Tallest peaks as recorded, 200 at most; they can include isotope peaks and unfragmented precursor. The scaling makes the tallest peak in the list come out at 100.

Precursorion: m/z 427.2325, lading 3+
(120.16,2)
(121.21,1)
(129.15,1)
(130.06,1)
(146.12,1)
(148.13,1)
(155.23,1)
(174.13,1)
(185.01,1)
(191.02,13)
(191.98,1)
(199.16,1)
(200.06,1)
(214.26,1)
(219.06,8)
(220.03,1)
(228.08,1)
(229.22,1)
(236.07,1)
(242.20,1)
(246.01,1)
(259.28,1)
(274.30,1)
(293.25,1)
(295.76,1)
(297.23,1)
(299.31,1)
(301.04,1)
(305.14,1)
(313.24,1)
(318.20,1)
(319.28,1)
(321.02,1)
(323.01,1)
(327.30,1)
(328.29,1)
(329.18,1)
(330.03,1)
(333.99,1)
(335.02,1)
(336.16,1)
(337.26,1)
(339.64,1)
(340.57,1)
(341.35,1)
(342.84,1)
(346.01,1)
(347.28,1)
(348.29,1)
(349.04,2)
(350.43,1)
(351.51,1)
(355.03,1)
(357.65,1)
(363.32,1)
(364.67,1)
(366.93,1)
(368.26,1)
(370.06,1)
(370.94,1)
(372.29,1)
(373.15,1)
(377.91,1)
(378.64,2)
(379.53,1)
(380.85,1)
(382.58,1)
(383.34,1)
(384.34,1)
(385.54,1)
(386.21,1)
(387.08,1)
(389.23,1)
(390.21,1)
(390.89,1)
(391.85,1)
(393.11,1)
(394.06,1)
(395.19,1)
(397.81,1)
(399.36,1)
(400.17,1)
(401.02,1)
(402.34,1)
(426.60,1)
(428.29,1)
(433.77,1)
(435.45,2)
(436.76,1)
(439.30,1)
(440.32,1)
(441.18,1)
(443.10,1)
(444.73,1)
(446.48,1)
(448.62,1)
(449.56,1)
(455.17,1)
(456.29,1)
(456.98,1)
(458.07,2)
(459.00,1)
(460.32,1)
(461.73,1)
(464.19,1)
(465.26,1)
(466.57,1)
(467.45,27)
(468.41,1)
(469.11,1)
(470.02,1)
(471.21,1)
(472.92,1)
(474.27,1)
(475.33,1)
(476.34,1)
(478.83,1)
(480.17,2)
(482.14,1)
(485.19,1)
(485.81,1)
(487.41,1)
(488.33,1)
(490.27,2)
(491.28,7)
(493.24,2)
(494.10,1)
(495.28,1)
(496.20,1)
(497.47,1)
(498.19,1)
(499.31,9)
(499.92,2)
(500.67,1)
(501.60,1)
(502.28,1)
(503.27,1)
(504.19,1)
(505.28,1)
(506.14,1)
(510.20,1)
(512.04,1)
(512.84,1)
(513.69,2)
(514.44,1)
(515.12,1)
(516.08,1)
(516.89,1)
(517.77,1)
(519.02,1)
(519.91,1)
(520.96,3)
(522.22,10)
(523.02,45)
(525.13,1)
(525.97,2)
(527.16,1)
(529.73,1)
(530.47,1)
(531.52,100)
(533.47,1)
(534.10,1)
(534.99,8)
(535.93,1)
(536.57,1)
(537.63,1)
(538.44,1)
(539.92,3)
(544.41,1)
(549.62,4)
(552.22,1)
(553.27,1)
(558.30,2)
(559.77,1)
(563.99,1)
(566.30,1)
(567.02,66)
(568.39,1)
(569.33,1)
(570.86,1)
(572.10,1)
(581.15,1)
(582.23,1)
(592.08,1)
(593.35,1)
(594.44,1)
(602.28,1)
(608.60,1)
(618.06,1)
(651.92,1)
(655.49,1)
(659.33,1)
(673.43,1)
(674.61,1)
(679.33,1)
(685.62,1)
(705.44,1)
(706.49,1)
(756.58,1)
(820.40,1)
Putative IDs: {"FAQLM[Oxidation]AKRVAE": "90%"}
Modifications: oxidation on M5
Formula: C56H94N16O16S
Calculated monoisotopic mass: 1278.6754 Da
Error: +0.2 ppm
Share of listed intensity explained: 56%
Bond coverage: 1 of 10
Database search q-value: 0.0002
Observed mass: 1278.676 Da
Order not fixed by the main ion series: F1-Q3, L4-E11
Peak labels:
467.45 y8++
191.02 a2
219.06 y2 or b2
522.22 b9-H2O++ or y9-H2O++
531.52 y9++ or b9++
567.02 y10++ or b10++

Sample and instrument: The sample comes from Schizosaccharomyces pombe OY26. Experimental condition: strain: oy26; material: whole cell lysate; extract: in-gel digest with GluC. Digested with Glu-C. Acquisition: CID on LTQ Orbitrap Elite. Fragment masses are of low resolution, good to about 0.5 m/z.